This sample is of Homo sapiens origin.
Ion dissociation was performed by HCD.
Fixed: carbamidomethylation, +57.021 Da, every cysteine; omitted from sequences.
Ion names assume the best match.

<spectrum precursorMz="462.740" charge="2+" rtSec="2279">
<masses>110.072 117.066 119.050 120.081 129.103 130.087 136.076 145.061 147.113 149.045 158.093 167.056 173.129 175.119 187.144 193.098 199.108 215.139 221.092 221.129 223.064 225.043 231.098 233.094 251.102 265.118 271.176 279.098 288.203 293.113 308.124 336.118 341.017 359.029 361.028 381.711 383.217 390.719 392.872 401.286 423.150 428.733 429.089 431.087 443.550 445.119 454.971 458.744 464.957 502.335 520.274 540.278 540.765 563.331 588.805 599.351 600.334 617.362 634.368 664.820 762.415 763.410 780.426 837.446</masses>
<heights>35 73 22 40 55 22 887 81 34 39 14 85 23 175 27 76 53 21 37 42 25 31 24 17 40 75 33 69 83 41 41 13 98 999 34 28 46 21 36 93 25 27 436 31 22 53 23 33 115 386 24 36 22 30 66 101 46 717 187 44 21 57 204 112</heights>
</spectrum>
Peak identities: 175.119 = y1 +R | 288.203 = y2 +L | 401.286 = y3 +I | 502.335 = y4 +T | 617.362 = y5 +D | 780.426 = y6 +Y | 390.719 = y6^2+ | 837.446 = y7 +G | 145.061 = b2 +SG | 308.124 = b3 +Y | 423.150 = b4 +D | 158.093 = y1-NH3 | 271.176 = y2-NH3 | 599.351 = y5-H2O | 600.334 = y5-NH3 | 762.415 = y6-H2O | 381.711 = y6-H2O^2+ | 117.066 = a2 | 187.144 = TI-CO internal | 193.098 = GY-CO internal | 215.139 = TI internal | 221.092 = GY internal | 251.102 = YD-CO internal | 279.098 = YD internal | 336.118 = GYD internal | 136.076 = immonium Y
Peptide candidates:
- SGYDTILR	90%
PTMs: none | Explained intensity: 53% | Source protein: Guanylate cyclase soluble subunit beta-1 (GUCY1B1, Q02153) | Measured neutral mass: 923.465 Da | Residues the ladder does not order: none